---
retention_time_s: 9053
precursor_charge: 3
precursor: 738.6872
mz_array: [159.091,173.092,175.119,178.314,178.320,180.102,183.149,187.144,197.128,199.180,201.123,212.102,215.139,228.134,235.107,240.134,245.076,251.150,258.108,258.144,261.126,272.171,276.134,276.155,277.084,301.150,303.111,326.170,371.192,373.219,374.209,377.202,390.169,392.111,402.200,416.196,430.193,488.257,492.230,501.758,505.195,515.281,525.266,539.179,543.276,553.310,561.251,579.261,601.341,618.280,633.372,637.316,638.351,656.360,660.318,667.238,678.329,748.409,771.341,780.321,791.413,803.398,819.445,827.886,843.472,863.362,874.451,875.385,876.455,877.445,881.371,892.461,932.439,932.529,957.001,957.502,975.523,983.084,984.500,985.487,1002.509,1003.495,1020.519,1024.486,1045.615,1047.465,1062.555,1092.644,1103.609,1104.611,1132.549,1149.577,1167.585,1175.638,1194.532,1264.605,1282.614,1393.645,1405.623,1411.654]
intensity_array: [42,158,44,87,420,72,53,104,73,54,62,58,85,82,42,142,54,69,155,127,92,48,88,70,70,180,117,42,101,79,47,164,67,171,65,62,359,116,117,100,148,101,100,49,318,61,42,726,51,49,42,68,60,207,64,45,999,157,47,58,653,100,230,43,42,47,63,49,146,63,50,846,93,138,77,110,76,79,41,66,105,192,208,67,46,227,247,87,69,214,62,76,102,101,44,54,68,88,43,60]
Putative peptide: TAQEILM(+15.99)EDFQTLVSDTEK
P(correct): 0.99
Modifications: oxidation on M7
Precursor mass error: -0.5 ppm
Matched intensity: 66%
Bonds covered: 16 of 18
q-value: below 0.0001
Measured neutral mass: 2213.040 Da
Order not fixed by the main ion series: T1-A2, E18-K19
Peak identities:
173.092  b2
180.102  y3-18^2
187.144  int. TL-28
197.128  int. TL-18
215.139  int. TL
245.076  int. ED
258.108  int. QE
258.144  y2-18
261.126  int. LM(+15.99)
276.134  int. FQ
276.155  y2
277.084  int. M(+15.99)E
301.150  b3
371.192  int. QEI
374.209  int. ILM(+15.99)
377.202  y3
390.169  int. LM(+15.99)E
392.111  int. M(+15.99)ED
402.200  a4
430.193  b4
492.230  y4
501.758  y9-18^2
505.195  int. LM(+15.99)ED
515.281  a5
525.266  b5-18
539.179  int. M(+15.99)EDF
543.276  b5
561.251  y5-18
579.261  y5
638.351  b6-18
656.360  b6
660.318  y6-18
678.329  y6
771.341  y13-17^2
791.413  y7
803.398  b7
874.451  y8-18
892.461  y8
932.439  b8
1002.509  y9-18
1003.495  y9-17
1020.519  y9
1047.465  b9
1149.577  y10-18
1167.585  y10
1194.532  b10
1264.605  y11-18
1282.614  y11
1393.645  y12-18
1405.623  b12-18
1411.654  y12

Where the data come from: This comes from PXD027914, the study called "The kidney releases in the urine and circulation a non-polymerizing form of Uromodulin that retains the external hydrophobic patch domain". Protein cleavage by trypsin. The fragmentation method was HCD.